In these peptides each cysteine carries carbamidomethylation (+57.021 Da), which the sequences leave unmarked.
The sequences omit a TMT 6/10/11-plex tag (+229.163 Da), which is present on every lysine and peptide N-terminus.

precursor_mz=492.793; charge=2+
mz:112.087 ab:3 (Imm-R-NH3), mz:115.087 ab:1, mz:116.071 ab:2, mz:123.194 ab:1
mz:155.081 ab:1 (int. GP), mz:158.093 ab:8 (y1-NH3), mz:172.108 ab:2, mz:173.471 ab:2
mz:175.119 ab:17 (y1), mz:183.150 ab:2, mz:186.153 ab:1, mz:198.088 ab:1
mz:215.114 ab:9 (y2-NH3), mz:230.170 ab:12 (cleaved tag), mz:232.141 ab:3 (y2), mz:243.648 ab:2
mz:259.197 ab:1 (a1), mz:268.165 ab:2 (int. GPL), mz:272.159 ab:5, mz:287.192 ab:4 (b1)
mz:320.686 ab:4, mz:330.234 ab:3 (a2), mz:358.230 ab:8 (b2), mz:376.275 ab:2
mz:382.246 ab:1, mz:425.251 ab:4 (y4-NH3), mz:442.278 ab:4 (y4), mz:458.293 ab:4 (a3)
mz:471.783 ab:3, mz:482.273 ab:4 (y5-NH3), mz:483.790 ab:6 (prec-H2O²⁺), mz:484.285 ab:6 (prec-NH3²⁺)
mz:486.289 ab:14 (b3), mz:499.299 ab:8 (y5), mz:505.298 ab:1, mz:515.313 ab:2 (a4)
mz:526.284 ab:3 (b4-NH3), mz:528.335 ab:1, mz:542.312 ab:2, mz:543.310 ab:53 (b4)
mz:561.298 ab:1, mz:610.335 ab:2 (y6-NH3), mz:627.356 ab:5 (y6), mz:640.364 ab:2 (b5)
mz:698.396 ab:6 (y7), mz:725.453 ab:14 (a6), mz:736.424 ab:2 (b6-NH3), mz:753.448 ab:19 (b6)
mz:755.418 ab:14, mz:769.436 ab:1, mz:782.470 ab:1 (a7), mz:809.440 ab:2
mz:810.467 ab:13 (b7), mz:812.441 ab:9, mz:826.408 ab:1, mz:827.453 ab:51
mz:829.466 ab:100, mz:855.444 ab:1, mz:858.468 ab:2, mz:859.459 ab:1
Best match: GAQGPLGR
How sure: confident, 99%
Runners-up: none in contention
Calculated monoisotopic mass: 983.5715 Da | Share of listed intensity explained: 52% | Bonds covered: 7 of 7 | Protein's organism: Chlamydomonas reinhardtii | Residues the ladder does not order: none

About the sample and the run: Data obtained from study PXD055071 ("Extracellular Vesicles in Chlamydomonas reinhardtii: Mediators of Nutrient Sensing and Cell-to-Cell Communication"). Biological source: Chlamydomonas reinhardtii. Sample details: material: extracellular vesicles from culture medium. Enzyme used for proteolysis: trypsin. Instrument and fragmentation method: Orbitrap Fusion, HCD.